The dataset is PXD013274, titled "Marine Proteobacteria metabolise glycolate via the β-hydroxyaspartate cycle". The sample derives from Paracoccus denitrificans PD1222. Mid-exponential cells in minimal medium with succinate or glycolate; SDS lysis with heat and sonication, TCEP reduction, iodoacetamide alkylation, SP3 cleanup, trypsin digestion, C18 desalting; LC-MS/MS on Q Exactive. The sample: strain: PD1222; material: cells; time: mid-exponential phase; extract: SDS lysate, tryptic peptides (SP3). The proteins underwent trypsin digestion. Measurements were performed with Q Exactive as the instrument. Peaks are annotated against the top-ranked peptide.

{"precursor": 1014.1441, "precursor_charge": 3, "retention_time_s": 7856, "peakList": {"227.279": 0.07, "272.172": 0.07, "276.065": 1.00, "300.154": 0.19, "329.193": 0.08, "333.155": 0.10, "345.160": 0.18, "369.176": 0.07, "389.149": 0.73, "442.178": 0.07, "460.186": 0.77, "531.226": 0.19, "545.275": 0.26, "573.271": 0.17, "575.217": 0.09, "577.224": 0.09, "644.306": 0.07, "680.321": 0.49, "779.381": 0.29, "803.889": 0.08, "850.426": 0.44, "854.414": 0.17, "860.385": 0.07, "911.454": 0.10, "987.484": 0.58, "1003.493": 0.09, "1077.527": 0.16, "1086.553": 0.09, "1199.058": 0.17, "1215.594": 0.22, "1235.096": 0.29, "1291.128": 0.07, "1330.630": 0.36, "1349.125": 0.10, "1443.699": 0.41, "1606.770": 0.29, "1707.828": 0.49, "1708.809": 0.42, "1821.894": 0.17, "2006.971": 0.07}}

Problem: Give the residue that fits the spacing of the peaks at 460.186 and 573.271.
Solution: A difference of 113.085 is observed; it matches leucine or isoleucine (L/I), residue mass 113.084.

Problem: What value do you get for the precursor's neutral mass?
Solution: 3039.410 Da, where the mass equals 3 times (m/z − 1.00728).

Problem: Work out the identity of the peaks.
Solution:
| m/z | ion |
|---|---|
| 272.172 | y2 |
| 329.193 | y3 |
| 680.321 | y6 |
| 779.381 | y7 |
| 850.426 | y8 |
| 987.484 | y9 |
| 1086.553 | y10 |
| 1215.594 | y11 |
| 1330.630 | y12 |
| 1443.699 | y13 |
| 1606.770 | y14 |
| 803.889 | y14 2+ |
| 1707.828 | y15 |
| 854.414 | y15 2+ |
| 1003.493 | y18 2+ |
| 1199.058 | y21 2+ |
| 1291.128 | y23 2+ |
| 345.160 | b3 |
| 460.186 | b4 |
| 573.271 | b5 |
| 644.306 | b6 |
| 442.178 | b4-H2O |
| 545.275 | a5 |
| 276.065 | int C[+57.0215]D |
| 300.154 | int DLA |
| 333.155 | int FNA |
| 389.149 | int IC[+57.0215]D |

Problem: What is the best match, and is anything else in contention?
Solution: AIC[+57.0215]DLADEFNALTYLDEVHAVGMYGPR
How sure: 99%

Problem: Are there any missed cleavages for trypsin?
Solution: Missed cleavages: none.